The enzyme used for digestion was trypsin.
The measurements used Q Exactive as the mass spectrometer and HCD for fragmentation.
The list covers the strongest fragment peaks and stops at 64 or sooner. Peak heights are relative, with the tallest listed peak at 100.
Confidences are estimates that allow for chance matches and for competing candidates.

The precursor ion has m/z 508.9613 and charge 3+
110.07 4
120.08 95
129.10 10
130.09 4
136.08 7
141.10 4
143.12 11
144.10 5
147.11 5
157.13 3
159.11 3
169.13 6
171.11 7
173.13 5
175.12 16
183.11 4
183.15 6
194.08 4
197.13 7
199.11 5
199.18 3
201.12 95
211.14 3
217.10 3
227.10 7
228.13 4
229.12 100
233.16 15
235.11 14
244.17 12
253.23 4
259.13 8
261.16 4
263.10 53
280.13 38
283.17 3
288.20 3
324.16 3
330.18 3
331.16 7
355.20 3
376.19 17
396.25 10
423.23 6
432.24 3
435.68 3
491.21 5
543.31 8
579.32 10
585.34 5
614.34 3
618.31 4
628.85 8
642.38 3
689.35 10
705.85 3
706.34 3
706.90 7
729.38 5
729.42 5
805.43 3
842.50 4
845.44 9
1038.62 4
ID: FIPEPVISVAVEPK (95%)
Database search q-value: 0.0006
Observed mass: 1523.862 Da
Order not shown by the fragments: F1-I2, P3-E4, P5-V6, I7-S8, A10-E12
Fragment matches:
mz,ion
120.08,immonium F
129.10,y1-18
130.09,y1-17
147.11,y1
233.16,a2
244.17,y2
261.16,b2
324.16,int PEP
355.20,y3-18
423.23,int PEPV
543.31,y5
642.38,y6
842.50,y8
1038.62,y10